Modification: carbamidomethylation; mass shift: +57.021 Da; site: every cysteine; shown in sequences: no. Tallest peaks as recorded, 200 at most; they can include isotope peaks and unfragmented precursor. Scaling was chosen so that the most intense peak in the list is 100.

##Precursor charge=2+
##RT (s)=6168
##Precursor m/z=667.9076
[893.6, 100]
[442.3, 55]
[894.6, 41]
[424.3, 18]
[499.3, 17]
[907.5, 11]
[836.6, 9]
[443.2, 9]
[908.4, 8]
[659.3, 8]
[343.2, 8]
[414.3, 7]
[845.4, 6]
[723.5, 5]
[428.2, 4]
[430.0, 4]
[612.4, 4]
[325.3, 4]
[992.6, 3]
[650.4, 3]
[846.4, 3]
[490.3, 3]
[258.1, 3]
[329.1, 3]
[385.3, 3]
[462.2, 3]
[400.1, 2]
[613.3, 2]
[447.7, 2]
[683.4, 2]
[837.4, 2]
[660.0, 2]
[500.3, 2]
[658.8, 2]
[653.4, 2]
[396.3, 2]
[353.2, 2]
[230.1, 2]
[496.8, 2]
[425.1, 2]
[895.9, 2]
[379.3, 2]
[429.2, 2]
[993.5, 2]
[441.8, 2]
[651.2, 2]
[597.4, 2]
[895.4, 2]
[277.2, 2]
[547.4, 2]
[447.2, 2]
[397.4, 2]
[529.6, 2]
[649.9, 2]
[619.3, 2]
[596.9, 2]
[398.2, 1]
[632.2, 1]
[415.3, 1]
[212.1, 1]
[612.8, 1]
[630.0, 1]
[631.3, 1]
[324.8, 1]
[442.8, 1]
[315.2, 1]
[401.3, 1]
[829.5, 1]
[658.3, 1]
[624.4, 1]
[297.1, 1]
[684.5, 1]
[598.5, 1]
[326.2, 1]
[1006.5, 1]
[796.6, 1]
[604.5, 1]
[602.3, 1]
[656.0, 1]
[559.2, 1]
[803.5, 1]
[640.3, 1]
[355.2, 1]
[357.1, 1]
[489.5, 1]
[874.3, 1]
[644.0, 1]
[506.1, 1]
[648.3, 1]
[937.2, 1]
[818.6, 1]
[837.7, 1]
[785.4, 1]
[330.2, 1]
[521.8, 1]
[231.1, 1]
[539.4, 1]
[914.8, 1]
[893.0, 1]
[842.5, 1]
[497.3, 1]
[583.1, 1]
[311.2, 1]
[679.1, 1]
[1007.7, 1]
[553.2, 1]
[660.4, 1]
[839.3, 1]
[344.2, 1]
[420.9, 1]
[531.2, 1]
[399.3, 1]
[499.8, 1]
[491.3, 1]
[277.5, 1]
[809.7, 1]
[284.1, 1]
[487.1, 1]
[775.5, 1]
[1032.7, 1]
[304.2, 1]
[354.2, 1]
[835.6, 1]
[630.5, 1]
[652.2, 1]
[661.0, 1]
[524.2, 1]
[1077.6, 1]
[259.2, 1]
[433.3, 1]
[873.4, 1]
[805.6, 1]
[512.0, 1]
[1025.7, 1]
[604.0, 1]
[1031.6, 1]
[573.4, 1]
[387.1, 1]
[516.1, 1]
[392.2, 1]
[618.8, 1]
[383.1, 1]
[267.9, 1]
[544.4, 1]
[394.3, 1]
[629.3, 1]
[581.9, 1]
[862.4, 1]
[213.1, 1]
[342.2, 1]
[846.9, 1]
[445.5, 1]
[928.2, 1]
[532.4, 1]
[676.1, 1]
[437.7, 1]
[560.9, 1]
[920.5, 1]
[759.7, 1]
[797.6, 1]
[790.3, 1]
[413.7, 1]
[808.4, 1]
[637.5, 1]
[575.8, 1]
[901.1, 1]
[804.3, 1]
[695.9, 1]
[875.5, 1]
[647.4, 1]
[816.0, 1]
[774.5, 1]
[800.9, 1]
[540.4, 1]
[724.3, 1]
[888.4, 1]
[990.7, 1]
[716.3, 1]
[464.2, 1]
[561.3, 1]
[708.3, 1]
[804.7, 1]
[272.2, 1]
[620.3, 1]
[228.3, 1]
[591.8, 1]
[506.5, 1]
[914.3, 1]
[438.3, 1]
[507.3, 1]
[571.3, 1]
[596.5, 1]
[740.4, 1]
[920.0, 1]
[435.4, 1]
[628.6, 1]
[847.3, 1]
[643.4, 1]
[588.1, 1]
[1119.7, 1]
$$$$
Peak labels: y4 = 499.3, y5 +I = 612.4, y6 +A = 683.4, y8 +PI = 893.6, y9 +V = 992.6, b4 = 343.2, b5 +V = 442.3, b8 +PIA = 723.5, b9 +I = 836.6, y3-NH3 = 385.3, b4-H2O = 325.3, b5-H2O = 424.3, a5 = 414.3, b5-H2O M+1 = 425.1, y6 M+1 = 684.5, b8 M+1 = 724.3, b9 M+1 = 837.4, y8 M+1 = 894.6, y9 M+1 = 993.5
Potential peptides:
- GATLVPIAIPNLR (firm, 99%)
Modifications: none; Elemental formula: C61H107N17O16; Calculated monoisotopic mass: 1333.8082 Da; Precursor mass error: -5.6 ppm; Matched intensity: 56%; Source protein: Amidase domain-containing protein (AB1Y20_007345, A0AB34IWY3); Order not fixed by the main ion series: G1-L4, P6-I7, P10-R13

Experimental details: The sample derives from Prymnesium parvum. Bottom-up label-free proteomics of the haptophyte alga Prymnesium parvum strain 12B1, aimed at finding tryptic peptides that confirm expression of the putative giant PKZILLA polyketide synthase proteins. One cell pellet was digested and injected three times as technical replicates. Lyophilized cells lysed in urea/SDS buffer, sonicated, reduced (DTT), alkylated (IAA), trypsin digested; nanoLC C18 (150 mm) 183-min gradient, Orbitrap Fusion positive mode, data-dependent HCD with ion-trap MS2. Experimental condition: strain: 12B1; material: lyophilized cell pellet; extract: tryptic peptides (urea/SDS lysate). Proteins were subjected to digestion with trypsin. Instrument: Orbitrap Fusion (fragmentation by CID). MS2 resolution: low (0.5 m/z tolerance).